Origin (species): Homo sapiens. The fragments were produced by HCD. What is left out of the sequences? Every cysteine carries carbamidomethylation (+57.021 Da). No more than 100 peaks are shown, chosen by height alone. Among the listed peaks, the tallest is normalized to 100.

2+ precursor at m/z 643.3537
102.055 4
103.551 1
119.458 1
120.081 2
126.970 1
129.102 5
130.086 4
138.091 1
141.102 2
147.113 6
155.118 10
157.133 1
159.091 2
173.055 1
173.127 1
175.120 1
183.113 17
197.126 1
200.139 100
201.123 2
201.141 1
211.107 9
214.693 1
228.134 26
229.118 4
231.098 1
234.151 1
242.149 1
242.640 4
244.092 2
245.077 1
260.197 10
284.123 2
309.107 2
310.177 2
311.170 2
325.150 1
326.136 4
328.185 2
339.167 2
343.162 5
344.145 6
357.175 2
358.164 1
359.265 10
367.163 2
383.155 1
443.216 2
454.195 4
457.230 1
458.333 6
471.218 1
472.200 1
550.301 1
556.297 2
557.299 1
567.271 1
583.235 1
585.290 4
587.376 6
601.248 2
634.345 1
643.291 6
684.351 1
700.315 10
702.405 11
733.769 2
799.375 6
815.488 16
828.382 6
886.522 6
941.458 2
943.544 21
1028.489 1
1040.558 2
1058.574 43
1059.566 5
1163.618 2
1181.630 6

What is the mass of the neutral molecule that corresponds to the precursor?
The value is 1284.693 Da, the product of (m/z − 1.00728) and 2.

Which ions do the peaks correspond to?
102.055 [Imm-E]; 129.102 [y1-H2O]; 130.086 [y1-NH3]; 147.113 [y1]; 173.055 [int. N[Deamidated]G]; 200.139 [a2]; 201.123 [int. LN[Deamidated]-CO]; 201.141 [a2 isotope]; 211.107 [b2-NH3]; 228.134 [b2]; 229.118 [int. LN[Deamidated]]; 242.149 [int. GAL]; 244.092 [int. N[Deamidated]GA]; 245.077 [int. DE]; 260.197 [y2]; 310.177 [int. EVV-H2O]; 325.150 [b3-H2O]; 326.136 [b3-NH3]; 328.185 [int. EVV]; 343.162 [b3]; 344.145 [int. DEV]; 357.175 [int. LN[Deamidated]GA]; 359.265 [y3]; 383.155 [b4-NH3]; 443.216 [int. DEVV]; 454.195 [b5-NH3]; 457.230 [int. LDEV]; 458.333 [y4]; 471.218 [b5]; 567.271 [b6-NH3]; 587.376 [y5]; 634.345 [prec-H2O^2]; 702.405 [y6]; 815.488 [y7]; 886.522 [y8]; 943.544 [y9]; 1040.558 [y10-H2O]; 1058.574 [y10]

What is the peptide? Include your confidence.
NLN[Deamidated]GALDEVVLK (99%)

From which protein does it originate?
Multifunctional procollagen lysine hydroxylase and glycosyltransferase LH3 (PLOD3, O60568), residues 221 to 232.

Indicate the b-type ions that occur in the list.
b2, b3 and b5.

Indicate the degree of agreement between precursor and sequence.
The theoretical m/z is 643.3535, which gives an error of +0.2 ppm.